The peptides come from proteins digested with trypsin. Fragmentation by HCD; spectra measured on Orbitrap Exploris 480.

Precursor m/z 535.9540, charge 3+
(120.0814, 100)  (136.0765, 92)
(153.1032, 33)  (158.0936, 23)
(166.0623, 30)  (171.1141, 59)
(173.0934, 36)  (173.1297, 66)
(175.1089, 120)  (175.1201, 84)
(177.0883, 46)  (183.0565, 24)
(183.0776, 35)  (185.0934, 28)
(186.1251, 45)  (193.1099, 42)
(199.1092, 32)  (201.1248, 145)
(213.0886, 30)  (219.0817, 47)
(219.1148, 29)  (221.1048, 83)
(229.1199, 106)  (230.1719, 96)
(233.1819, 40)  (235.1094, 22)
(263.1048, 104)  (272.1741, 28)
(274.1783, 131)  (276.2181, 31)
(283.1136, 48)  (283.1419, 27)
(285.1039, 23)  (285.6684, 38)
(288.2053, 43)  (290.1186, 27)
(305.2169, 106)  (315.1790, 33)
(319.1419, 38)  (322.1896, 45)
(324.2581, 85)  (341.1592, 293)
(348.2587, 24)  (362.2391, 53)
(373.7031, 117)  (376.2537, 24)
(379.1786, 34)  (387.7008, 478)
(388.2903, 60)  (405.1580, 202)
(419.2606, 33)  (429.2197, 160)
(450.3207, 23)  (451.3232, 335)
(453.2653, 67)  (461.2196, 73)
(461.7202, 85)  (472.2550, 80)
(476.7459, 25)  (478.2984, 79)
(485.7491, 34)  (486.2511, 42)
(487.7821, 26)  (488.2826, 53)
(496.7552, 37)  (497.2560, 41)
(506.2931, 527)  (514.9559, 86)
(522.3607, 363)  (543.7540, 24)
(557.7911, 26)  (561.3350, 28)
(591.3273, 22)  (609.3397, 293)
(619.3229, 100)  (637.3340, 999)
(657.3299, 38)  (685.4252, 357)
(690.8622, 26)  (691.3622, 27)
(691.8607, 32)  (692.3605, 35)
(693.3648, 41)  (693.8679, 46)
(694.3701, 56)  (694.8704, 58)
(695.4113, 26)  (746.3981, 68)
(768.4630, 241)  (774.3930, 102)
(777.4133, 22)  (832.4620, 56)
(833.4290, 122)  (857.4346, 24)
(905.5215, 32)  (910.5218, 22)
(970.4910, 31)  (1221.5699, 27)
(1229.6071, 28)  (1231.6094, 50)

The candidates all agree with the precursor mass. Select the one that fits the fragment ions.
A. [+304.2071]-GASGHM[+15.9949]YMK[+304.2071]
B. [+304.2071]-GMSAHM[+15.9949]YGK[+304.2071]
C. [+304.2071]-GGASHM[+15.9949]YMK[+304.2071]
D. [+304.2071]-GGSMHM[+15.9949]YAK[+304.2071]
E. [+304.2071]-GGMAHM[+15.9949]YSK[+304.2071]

(D)

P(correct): 99%
Fragment matches: imm(Y) at 136.0765 | internal-SM at 219.0817 | internal-YA at 235.1094 | internal-HM[+15.9949] at 285.1039 | intact tag at 305.2169 | b_1 at 362.2391 | b_5^2 at 387.7008 | b_2 at 419.2606 | y_1 at 451.3232 | b_6^2 at 461.2196 | b_6^2 M+1 at 461.7202 | y_5-NH3^2 at 476.7459 | a_3 at 478.2984 | b_3-H2O at 488.2826 | b_3 at 506.2931 | y_2 at 522.3607 | a_4 at 609.3397 | b_4-H2O at 619.3229 | b_4 at 637.3340 | y_3 at 685.4252 | a_5 at 746.3981 | y_4-CH4SO at 768.4630 | b_5 at 774.3930 | y_4 at 832.4620 | b_6-CH4SO at 857.4346 | y_5-CH4SO at 905.5215